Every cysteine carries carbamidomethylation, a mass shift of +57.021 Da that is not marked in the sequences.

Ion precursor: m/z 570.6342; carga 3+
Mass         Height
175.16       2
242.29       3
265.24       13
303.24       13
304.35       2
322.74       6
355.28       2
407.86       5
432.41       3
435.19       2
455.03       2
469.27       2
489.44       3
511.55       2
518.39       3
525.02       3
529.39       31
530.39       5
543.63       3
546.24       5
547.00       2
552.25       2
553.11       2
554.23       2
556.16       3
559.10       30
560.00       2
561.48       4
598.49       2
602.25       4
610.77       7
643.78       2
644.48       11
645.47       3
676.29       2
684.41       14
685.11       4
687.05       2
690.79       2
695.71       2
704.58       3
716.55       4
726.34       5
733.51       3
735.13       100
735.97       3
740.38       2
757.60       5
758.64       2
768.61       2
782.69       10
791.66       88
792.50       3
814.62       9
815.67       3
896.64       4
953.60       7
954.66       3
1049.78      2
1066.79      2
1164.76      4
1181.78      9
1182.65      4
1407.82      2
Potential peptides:
#1 KLTFENYGLDPEKR | 99%
Share of listed intensity explained: 75%
Bond coverage: 10 of 13
Stretches of unproven order: F4-N6, K13-R14
Assigned peaks: 303.24 y2+ | 432.41 y3+ | 529.39 y4+ | 265.24 y4++ | 644.48 y5+ | 322.74 y5++ | 757.60 y6+ | 814.62 y7+ | 489.44 y8++ | 684.41 y11++ | 735.13 y12++ | 791.66 y13++ | 242.29 b2+ | 733.51 b6+ | 896.64 b7+ | 953.60 b8+ | 1066.79 b9+ | 1181.78 b10+ | 1407.82 b12+ | 704.58 b12++ | 782.69 y13-H2O++ | 716.55 b6-NH3+ | 525.02 b9-H2O++ | 1164.76 b10-NH3+ | 530.39 y4+ isotope | 645.47 y5+ isotope | 758.64 y6+ isotope | 815.67 y7+ isotope | 954.66 b8+ isotope | 1182.65 b10+ isotope

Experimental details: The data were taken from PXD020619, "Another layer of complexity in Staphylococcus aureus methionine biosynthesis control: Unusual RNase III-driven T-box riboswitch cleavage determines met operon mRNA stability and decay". Material from Staphylococcus aureus subsp. aureus str. Newman was analysed. Enzymatic digestion was performed using trypsin. For these spectra the fragmentation method was CID. Fragment tolerance: 0.5 m/z.